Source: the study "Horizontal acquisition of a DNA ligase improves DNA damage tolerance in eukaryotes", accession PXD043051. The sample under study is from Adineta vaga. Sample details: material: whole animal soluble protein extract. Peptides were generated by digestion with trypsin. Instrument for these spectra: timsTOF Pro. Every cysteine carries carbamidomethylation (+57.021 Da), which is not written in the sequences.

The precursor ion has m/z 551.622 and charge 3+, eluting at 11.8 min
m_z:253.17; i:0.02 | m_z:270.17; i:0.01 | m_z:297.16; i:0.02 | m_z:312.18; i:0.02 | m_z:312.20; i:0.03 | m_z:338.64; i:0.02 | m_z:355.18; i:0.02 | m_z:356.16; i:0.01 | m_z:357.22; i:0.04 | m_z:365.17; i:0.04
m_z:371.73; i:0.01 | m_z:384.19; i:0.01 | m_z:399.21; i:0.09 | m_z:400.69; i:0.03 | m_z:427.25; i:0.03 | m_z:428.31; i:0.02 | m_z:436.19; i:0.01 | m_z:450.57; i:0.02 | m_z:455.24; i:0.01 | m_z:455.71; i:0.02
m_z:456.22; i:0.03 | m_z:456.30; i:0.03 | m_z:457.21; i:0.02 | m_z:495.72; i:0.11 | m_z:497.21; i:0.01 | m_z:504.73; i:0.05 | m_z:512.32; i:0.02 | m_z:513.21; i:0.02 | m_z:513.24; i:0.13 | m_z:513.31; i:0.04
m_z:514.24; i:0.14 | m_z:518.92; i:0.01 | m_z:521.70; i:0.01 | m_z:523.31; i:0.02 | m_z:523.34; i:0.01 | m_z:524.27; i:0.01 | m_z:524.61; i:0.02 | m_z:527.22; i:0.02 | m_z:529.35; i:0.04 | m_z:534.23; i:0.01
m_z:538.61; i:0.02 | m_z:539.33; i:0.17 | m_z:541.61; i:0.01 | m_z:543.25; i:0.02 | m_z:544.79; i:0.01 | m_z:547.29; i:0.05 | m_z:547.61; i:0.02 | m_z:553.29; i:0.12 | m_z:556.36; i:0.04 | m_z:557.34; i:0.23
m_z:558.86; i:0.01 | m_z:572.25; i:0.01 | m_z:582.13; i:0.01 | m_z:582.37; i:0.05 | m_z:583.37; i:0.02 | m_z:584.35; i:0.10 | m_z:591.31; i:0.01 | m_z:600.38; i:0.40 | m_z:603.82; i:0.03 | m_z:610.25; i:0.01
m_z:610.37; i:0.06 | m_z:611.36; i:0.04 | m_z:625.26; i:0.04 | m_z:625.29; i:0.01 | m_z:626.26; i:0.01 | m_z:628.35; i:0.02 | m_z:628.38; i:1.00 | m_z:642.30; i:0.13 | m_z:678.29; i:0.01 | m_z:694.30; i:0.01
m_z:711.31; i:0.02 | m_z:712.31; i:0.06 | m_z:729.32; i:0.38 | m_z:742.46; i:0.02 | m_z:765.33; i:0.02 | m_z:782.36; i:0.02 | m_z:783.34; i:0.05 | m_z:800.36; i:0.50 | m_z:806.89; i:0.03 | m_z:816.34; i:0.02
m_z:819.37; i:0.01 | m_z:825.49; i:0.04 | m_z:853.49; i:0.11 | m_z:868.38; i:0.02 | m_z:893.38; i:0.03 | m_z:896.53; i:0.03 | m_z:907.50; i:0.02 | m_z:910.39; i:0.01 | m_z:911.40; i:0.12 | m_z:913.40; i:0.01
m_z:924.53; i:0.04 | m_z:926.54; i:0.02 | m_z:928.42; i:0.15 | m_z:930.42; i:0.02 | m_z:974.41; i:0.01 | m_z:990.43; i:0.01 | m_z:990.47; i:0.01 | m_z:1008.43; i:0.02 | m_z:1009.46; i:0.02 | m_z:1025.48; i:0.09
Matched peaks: [(312.18, "y2 +HR"), (399.21, "y3 +S"), (514.24, "y4 +D"), (642.30, "y5 +Q"), (729.32, "y6 +S"), (365.17, "y6++"), (800.36, "y7 +A"), (400.69, "y7++"), (928.42, "y8 +Q"), (1025.48, "y9 +P"), (513.24, "y9++"), (357.22, "b3 +RLS"), (456.30, "b4 +V"), (557.34, "b5 +T"), (628.38, "b6 +A"), (853.49, "b8 +PQ"), (427.25, "b8++"), (924.53, "b9 +A"), (497.21, "y4-NH3"), (625.26, "y5-NH3"), (711.31, "y6-H2O"), (712.31, "y6-NH3"), (356.16, "y6-H2O++"), (782.36, "y7-H2O"), (783.34, "y7-NH3"), (911.40, "y8-NH3"), (455.71, "y8-H2O++"), (1008.43, "y9-NH3"), (504.73, "y9-NH3++"), (253.17, "b2-NH3"), (539.33, "b5-H2O"), (270.17, "b5-H2O++"), (610.37, "b6-H2O"), (611.36, "b6-NH3"), (907.50, "b9-NH3"), (529.35, "a5"), (600.38, "a6"), (825.49, "a8"), (896.53, "a9"), (297.16, "internal APQ"), (384.19, "internal PQAS")]
Rank 1: RLSVTAPQASQDSHR (99%)
Molecular formula: C67H113N25O24 | Calculated mass: 1651.8390 Da | Explained intensity: 76% | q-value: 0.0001 | Stretches of unproven order: R1-S3, H14-R15